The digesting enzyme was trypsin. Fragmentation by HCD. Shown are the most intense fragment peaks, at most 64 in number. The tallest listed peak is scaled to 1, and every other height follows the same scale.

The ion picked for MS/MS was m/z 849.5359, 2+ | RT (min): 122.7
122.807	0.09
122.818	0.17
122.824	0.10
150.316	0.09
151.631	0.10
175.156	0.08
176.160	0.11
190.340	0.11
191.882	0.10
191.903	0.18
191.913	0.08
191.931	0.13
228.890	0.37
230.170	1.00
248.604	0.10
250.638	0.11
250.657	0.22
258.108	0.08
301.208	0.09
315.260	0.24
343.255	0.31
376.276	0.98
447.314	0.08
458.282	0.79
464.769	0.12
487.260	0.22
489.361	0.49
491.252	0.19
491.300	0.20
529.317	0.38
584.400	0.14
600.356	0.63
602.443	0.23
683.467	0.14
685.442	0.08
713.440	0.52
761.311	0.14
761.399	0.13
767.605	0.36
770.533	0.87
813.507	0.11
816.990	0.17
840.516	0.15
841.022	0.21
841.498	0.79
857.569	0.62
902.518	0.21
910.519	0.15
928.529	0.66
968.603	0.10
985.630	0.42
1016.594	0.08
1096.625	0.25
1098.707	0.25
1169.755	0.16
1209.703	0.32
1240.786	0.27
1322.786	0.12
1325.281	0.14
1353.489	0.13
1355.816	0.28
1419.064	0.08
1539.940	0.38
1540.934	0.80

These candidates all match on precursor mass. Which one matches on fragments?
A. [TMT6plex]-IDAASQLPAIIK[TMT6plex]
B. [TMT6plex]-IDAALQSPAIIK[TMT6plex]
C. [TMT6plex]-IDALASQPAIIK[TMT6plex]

Select B ([TMT6plex]-IDAALQSPAIIK[TMT6plex]).

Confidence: very strong, 99%
Peak labels: 230.170 -> cleaved tag, 376.276 -> y1, 770.533 -> y5, 458.282 -> b2, 841.498 -> b6, 928.529 -> b7, 600.356 -> b4, 857.569 -> y6, 713.440 -> b5, 489.361 -> y2, 985.630 -> y7, 529.317 -> b3, 1209.703 -> b10, 343.255 -> b1, 1355.816 -> y11, 1240.786 -> y10, 1096.625 -> b9, 1098.707 -> y8, 315.260 -> a1, 602.443 -> y3, 841.022 -> precursor-NH3++, 1169.755 -> y9, 910.519 -> b7-H2O, 1322.786 -> b11, 813.507 -> a6, 968.603 -> y7-NH3, 685.442 -> a5, 258.108 -> internal DAA